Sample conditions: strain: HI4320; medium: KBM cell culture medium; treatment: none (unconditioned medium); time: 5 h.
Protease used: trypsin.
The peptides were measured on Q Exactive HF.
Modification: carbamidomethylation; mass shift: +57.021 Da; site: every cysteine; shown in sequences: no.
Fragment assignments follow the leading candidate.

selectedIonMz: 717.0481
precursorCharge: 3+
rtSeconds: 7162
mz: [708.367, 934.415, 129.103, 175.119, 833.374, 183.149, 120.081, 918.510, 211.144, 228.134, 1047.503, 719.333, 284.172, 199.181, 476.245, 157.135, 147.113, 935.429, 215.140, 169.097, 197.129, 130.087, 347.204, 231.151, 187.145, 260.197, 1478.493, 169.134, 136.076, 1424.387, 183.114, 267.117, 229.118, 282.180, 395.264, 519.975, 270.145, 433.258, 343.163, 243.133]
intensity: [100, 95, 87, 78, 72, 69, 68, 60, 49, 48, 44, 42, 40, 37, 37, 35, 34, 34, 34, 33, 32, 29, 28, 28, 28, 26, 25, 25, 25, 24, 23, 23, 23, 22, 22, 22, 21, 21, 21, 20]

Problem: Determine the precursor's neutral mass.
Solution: Computed: 2148.122 Da. Method: (m/z − 1.00728) × 3.

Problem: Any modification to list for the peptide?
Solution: No.

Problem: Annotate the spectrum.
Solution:
- 175.119: y1 +R
- 347.204: y3 +TA
- 476.245: y4 +E
- 719.333: y6 +NE
- 833.374: y7 +N
- 934.415: y8 +T
- 1047.503: y9 +L
- 708.367: b6
- 918.510: b8 +PI
- 169.097: internal AP
- 183.149: internal PI-CO
- 187.145: internal LT-CO
- 197.129: internal LT-H2O
- 211.144: internal PI
- 215.140: internal LT
- 270.145: internal PTA
- 282.180: internal API
- 395.264: internal APIL
- 120.081: immonium F
- 136.076: immonium Y

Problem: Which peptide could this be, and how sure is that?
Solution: KYFPTAPILALTNNEETAR
Estimated probability: 0.99

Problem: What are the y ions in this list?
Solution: y1, y3, y4, y6, y7, y8 and y9.

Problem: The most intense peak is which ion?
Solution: The signal at m/z 708.367 corresponds to b6, namely the first 6 residues (KYFPTA), charge 1+.